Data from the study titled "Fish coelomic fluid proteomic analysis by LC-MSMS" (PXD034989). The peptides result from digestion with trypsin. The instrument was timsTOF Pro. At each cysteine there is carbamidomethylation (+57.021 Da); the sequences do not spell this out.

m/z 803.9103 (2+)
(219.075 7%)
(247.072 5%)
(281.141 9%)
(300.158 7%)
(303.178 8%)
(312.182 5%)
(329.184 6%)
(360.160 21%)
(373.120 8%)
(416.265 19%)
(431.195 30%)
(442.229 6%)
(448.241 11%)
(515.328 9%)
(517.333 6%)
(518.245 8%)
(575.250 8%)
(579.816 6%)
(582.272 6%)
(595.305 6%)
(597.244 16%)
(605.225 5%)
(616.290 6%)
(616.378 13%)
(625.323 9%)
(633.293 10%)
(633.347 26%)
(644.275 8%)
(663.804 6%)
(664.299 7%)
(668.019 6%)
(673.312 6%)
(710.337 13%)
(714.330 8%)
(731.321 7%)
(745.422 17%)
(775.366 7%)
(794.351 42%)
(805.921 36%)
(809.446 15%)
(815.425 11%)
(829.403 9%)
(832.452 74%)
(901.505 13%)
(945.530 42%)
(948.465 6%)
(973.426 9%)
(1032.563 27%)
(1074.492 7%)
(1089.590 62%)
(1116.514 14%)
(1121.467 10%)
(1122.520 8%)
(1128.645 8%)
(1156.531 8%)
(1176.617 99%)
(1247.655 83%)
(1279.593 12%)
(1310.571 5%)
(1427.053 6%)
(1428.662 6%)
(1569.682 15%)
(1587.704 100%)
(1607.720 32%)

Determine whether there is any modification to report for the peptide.
No, none.

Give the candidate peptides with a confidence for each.
DMIASGSLSETVIQR, 0.99

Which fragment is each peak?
{"b2": 247.072, "y2": 303.178, "int IASG": 329.184, "b3": 360.160, "y3": 416.265, "b4": 431.195, "y4": 515.328, "b6": 575.250, "y11-H2O(2+)": 579.816, "y5": 616.378, "b7-H2O": 644.275, "y6": 745.422, "b8": 775.366, "y7-NH3": 815.425, "y7": 832.452, "y8": 945.530, "b10-H2O": 973.426, "y9": 1032.563, "b11-H2O": 1074.492, "y10": 1089.590, "y11": 1176.617, "y12": 1247.655}

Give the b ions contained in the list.
b2, b3, b4, b6 and b8.

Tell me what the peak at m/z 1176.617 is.
The identity of the m/z 1176.617 peak is y11: the last 11 residues (SGSLSETVIQR), charge 1+.